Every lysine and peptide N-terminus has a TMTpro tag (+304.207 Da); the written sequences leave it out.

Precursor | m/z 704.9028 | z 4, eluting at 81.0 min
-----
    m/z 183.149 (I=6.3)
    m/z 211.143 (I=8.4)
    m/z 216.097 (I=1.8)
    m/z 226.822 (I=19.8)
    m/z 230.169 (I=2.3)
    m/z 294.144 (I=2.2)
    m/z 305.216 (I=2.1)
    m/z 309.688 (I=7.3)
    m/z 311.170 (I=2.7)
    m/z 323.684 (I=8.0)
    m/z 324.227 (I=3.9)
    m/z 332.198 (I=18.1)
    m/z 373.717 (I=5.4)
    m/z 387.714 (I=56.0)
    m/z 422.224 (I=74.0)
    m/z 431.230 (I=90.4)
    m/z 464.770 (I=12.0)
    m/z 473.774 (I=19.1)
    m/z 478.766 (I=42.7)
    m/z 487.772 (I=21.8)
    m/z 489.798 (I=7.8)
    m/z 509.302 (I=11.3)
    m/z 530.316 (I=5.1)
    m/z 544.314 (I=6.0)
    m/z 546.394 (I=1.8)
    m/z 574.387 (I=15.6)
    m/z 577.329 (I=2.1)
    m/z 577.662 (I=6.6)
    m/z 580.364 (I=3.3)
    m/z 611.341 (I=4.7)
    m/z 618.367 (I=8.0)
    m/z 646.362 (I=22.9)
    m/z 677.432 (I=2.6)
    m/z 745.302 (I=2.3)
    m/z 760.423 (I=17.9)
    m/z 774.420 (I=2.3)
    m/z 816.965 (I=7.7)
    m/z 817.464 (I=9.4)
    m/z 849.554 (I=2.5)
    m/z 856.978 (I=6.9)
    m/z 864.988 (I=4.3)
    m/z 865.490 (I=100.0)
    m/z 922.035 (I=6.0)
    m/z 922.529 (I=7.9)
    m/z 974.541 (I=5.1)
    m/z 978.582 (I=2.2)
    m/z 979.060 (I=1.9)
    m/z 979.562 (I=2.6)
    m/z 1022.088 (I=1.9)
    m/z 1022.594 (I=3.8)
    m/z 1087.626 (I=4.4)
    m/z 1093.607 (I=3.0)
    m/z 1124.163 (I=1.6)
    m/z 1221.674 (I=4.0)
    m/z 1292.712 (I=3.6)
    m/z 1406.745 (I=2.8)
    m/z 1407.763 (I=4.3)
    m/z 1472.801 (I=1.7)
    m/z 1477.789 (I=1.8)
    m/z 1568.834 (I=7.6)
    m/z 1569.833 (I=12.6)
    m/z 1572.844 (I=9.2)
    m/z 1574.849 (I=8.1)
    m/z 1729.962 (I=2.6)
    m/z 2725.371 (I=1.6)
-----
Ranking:
1. FGHQSLIPLLNAQDELREK, probability 50%
2. FGHQSIIPLLNAQDELREK, probability 50%
These differ only by I and L, which have the same mass.
Ions assigned, assuming the first: 183.149 is IP-CO internal, 211.143 is IP internal, 216.097 is QS internal, 305.216 is intact tag, 323.684 is b3++, 324.227 is LIP internal, 387.714 is b4++, 422.224 is b5-H2O++, 431.230 is b5++, 478.766 is b6-H2O++, 487.772 is b6++, 489.798 is y5++, 509.302 is b2, 544.314 is b7++, 577.329 is y12+++, 580.364 is y2, 611.341 is y7++, 618.367 is a3, 646.362 is b3, 760.423 is y10++, 774.420 is b4, 816.965 is y11++, 817.464 is y11++ M+1, 849.554 is y4, 856.978 is y12-NH3++, 865.490 is y12++, 922.035 is y13++, 922.529 is y13++ M+1, 974.541 is b6, 978.582 is y5, 1022.088 is y15++, 1022.594 is y15++ M+1, 1087.626 is b7, 1093.607 is y6, 1221.674 is y7, 1292.712 is y8, 1406.745 is y9, 1729.962 is y12

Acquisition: Species: Bdellovibrio bacteriovorus HD100. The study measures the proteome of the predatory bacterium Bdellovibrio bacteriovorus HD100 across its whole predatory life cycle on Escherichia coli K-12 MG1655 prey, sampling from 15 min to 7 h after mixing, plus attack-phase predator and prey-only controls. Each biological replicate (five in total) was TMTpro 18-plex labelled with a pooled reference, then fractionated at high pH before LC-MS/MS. Conditions of this sample: strain: HD100 and K-12 MG1655; material: cell pellet; genotype: wild type; medium: Ca/HEPES buffer. Proteins were proteolysed with trypsin. Source instrument: Orbitrap Fusion Lumos.